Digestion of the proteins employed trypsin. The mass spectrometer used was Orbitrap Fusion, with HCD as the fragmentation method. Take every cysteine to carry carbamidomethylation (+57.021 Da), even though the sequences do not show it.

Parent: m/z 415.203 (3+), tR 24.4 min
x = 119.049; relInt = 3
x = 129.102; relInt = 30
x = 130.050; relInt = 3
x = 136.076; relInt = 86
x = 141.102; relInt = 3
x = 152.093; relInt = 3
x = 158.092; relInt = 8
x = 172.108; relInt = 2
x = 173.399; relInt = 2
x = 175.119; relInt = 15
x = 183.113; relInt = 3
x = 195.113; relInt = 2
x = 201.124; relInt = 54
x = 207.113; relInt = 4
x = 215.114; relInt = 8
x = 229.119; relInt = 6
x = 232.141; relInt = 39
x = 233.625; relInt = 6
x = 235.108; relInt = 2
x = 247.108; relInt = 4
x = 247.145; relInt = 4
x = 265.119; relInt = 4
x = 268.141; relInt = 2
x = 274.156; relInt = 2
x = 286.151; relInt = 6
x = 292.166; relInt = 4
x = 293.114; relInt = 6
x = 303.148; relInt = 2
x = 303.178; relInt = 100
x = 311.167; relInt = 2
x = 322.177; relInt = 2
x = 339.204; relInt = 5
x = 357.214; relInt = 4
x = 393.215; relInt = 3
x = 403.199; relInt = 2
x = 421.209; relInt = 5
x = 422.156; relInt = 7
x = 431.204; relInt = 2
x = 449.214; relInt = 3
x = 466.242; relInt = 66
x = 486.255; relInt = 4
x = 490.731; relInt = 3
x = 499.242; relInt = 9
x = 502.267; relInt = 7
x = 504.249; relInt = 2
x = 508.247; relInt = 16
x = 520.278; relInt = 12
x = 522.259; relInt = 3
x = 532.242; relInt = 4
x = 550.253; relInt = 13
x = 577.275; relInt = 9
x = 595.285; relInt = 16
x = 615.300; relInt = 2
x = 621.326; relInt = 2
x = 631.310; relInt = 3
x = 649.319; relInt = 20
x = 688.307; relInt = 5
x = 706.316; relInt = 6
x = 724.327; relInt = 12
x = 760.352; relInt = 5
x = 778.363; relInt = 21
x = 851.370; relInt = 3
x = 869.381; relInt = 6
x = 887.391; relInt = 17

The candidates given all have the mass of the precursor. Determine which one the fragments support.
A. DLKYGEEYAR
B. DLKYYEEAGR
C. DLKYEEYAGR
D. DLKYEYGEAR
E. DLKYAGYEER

Answer: C
How many b and y ions does each candidate match? 7 for A, 10 for B, 15 for C, 9 for D and 7 for E.

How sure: 99%
Ions assigned: 136.076 = imm Y; 152.093 = y3 2+; 158.092 = y1-NH3; 175.119 = y1; 201.124 = a2; 207.113 = internal YA-CO; 215.114 = y2-NH3; 229.119 = b2; 232.141 = y2; 233.625 = y4 2+; 235.108 = internal YA; 265.119 = internal YE-CO; 286.151 = y3-NH3; 292.166 = internal KY; 293.114 = internal YE; 303.178 = y3; 339.204 = b3-H2O; 357.214 = b3; 403.199 = internal KYE-H2O; 421.209 = internal KYE; 422.156 = internal YEE; 449.214 = y4-NH3; 466.242 = y4; 499.242 = y8-H2O 2+; 502.267 = b4-H2O; 508.247 = y8 2+; 520.278 = b4; 550.253 = internal KYEE; 577.275 = y5-H2O; 595.285 = y5; 621.326 = a5; 631.310 = b5-H2O; 649.319 = b5; 706.316 = y6-H2O; 724.327 = y6; 760.352 = b6-H2O; 778.363 = b6; 869.381 = y7-H2O; 887.391 = y7